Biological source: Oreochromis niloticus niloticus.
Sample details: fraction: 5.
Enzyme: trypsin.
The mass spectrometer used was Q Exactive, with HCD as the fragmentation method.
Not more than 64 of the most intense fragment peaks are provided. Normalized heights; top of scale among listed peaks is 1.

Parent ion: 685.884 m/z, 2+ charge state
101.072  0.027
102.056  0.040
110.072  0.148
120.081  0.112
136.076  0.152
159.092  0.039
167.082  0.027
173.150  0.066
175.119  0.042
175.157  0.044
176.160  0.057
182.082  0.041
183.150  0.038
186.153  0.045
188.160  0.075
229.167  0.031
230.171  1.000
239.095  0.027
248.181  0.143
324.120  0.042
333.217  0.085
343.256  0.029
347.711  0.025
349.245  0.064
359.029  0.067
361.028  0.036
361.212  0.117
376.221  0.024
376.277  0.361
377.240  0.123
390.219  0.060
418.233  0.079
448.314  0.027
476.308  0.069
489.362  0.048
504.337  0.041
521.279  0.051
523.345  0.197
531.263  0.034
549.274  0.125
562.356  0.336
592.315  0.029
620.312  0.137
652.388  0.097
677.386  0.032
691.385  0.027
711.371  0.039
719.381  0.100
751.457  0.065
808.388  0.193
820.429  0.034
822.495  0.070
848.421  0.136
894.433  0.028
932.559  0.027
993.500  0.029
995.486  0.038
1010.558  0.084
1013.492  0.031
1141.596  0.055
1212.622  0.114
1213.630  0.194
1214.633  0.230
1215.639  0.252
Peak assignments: y(1) +K(tmt) (376.277); y(2) +F (523.345); y(3) +E (652.388); y(4) +V (751.457); y(5) +A (822.495); y(7) +GM (1010.558); b(1) +(tmt)-M (361.212); b(2) +G (418.233); b(3) +M (549.274); b(4) +A (620.312); b(5) +V (719.381); b(6) +E (848.421); b(7) +F (995.486); b(3)-H2O (531.263); a(1) (333.217); a(3) (521.279); a(4) (592.315); a(5) (691.385); a(6) (820.429); Imm-E (102.056); Imm-F (120.081); intact tag (230.171)
Putative peptide: (tmt)-MGMAVEFK(tmt) - confident
Chemical formula: C56[13C]8H105N11[15N]2O15S2 | Calculated mass: 1369.7504 Da | Matched intensity: 48% | Cleavages seen: 7 of 7 | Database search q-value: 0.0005 | Protein match: Eukaryotic translation initiation factor 3 subunit M (EIF3M, I3JDN3) | Organism: Oreochromis niloticus | Neutral mass: 1369.753 Da | Order taken from the database: none